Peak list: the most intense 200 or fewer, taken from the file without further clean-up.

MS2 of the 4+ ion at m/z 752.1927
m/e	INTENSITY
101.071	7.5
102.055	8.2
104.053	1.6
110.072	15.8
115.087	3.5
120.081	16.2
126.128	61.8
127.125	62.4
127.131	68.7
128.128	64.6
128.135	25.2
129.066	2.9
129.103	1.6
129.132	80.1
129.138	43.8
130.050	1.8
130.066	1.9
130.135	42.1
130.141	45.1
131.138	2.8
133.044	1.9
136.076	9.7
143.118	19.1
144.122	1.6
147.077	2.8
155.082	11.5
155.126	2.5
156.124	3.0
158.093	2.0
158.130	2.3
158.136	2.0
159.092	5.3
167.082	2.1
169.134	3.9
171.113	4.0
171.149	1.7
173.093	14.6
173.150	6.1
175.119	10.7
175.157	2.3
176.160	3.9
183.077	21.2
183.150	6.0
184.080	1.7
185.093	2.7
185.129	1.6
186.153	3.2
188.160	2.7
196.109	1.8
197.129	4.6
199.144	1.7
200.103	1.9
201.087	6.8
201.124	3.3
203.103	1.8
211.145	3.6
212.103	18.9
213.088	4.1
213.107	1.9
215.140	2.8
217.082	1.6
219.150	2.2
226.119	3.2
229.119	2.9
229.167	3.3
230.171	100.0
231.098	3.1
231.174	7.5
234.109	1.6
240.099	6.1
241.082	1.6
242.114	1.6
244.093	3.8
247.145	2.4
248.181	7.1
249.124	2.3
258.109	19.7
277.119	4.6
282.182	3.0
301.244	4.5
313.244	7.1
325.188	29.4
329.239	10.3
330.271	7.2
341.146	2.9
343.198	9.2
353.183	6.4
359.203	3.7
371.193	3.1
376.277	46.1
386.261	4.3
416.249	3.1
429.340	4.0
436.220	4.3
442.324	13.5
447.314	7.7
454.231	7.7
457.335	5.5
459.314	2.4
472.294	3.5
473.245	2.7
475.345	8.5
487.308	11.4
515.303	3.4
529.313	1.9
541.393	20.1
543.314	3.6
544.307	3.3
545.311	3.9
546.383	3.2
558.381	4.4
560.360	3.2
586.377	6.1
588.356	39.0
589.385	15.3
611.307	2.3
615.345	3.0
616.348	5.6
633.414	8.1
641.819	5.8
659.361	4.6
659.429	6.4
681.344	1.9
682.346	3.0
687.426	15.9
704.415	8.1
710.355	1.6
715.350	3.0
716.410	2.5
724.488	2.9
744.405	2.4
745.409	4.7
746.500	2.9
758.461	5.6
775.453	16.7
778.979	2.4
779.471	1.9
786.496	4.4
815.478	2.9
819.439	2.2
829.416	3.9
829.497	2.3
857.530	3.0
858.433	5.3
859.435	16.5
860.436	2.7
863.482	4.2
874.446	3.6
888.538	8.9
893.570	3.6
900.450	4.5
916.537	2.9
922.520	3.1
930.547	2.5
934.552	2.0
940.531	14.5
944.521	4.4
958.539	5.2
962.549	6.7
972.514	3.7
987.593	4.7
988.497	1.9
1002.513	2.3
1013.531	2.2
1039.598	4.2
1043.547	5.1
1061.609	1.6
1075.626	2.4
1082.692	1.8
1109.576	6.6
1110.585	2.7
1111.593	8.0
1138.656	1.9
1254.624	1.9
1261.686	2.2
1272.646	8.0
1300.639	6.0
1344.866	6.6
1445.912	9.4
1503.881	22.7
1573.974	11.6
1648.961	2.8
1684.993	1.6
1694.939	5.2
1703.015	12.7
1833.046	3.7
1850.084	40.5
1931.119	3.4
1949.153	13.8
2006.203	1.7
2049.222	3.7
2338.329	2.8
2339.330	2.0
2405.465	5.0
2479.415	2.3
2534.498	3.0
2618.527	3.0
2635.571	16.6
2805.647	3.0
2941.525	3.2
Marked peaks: 376.28 -> y1 +K(+229.16), 475.35 -> y2 +V, 589.39 -> y3 +N, 704.42 -> y4 +D, 775.45 -> y5 +A, 888.54 -> y6 +I, 1344.87 -> y8 +K(+229.16)V, 1445.91 -> y9 +T, 1573.97 -> y10 +Q, 1703.02 -> y11 +E, 1850.08 -> y12 +F, 1949.15 -> y13 +V, 2405.47 -> y15 +K(+229.16)V, 2635.57 -> y17 +TE, 201.09 -> b2 +EA, 258.11 -> b3 +G, 371.19 -> b4 +I, 958.54 -> b7 +TEK(+229.16), 529.31 -> b8²⁺ +V, 457.34 -> y2-H2O, 778.98 -> y10-NH3²⁺, 1684.99 -> y11-H2O, 1833.05 -> y12-NH3, 916.54 -> y12-H2O²⁺, 2618.53 -> y17-NH3, 183.08 -> b2-H2O, 240.10 -> b3-H2O, 353.18 -> b4-H2O, 454.23 -> b5-H2O, 940.53 -> b7-H2O, 1039.60 -> b8-H2O, 102.06 -> a1, 173.09 -> a2, 343.20 -> a4, 930.55 -> a7, 558.38 -> int. TK(+229.16)V, 586.38 -> int. EK(+229.16)V, 588.36 -> int. TEK(+229.16), 687.43 -> int. TEK(+229.16)V, 101.07 -> imm Q, 120.08 -> imm F, 230.17 -> whole tag, 126.13 -> tag reporter, 127.13 -> tag reporter, 127.13 -> tag reporter, 128.13 -> tag reporter, 128.14 -> tag reporter, 129.13 -> tag reporter, 129.14 -> tag reporter, 130.14 -> tag reporter, 130.14 -> tag reporter, 131.14 -> tag reporter, 184.08 -> b2-H2O iso1, 231.17 -> whole tag iso1
Best candidate: EAGITEK(+229.16)VVFEQTK(+229.16)VIADNVK(+229.16)
Probability: 0.99
Molecular formula: C127[13C]12H232N29[15N]3O40
Monoisotopic mass: 3004.7417 Da
Explained intensity: 62%
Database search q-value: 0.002
Taxon: Homo sapiens
Residues the ladder does not order: E1-A2, T5-E6, K14-V15

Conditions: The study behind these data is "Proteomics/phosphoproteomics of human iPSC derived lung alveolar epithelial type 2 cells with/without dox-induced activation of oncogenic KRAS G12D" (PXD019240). Source species: Homo sapiens. Recorded for this sample: strain: iPSC line with NKX2-1 GFP and SFTPC tdTomato reporters; material: iPSC-derived alveolar epithelial type 2 cells; genotype: doxycycline-inducible KRAS G12D in AAVS1; extract: whole proteome; tmt mix: doxycycline vs vehicle. Cleaved with trypsin. The mass spectrometer used for acquisition was Q Exactive HF-X. Where isotope peaks gave a fragment's charge, it was converted to its singly charged m/z.